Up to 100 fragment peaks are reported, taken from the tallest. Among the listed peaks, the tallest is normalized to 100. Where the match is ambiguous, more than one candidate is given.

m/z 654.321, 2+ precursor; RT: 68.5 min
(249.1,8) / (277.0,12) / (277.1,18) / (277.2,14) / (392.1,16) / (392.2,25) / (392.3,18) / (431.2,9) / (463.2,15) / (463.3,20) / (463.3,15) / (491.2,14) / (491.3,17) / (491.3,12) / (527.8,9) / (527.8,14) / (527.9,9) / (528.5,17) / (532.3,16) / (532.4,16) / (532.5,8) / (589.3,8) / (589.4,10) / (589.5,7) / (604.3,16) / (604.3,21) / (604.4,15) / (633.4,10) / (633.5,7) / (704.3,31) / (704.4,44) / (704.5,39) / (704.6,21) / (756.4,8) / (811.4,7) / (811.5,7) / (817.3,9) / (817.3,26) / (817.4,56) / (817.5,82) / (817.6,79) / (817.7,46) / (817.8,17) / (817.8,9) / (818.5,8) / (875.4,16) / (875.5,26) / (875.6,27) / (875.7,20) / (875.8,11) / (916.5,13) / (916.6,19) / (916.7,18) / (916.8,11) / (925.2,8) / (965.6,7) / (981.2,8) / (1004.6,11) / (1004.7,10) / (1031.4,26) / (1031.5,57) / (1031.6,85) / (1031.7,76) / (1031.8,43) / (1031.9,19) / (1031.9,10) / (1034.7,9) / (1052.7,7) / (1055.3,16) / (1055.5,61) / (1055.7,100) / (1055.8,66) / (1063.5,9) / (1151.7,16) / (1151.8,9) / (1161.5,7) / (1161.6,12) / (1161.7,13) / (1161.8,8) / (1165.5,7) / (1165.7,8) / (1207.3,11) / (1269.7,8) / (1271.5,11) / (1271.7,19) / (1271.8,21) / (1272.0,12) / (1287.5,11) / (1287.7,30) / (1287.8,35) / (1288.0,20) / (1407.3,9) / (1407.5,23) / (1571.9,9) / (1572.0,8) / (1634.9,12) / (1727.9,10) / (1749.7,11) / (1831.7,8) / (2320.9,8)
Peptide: FEDVLDDQ[Deamidated]VVK
Confidence in the match: more likely than not, 75%
Other possibilities: none
Precursor neutral mass: 1306.627 Da
Annotation: 249.1 is a2; 277.1 is b2; 392.2 is b3; 463.3 is a4; 491.3 is b4; 589.4 is y5; 604.3 is b5; 704.4 is y6; 817.5 is y7; 916.6 is y8; 1031.6 is y9; 1161.7 is b10

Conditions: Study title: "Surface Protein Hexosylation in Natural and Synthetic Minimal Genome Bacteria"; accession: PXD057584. Organisms in this study: Mycoplasmoides genitalium G37 and Mycoplasma mycoides subsp. capri str. GM12. Recorded for this sample: strain: JCVI-Syn3A; material: membrane-enriched cell fraction; genotype: synthetic minimal genome; medium: SP4 medium with 3 mg/mL maltose; time: stationary phase; extract: trypsin/Lys-C digest, C18 cleanup. Peptides were generated by digestion with trypsin. Source instrument: LTQ Orbitrap Velos Pro. MS2 resolution: low (0.5 m/z tolerance).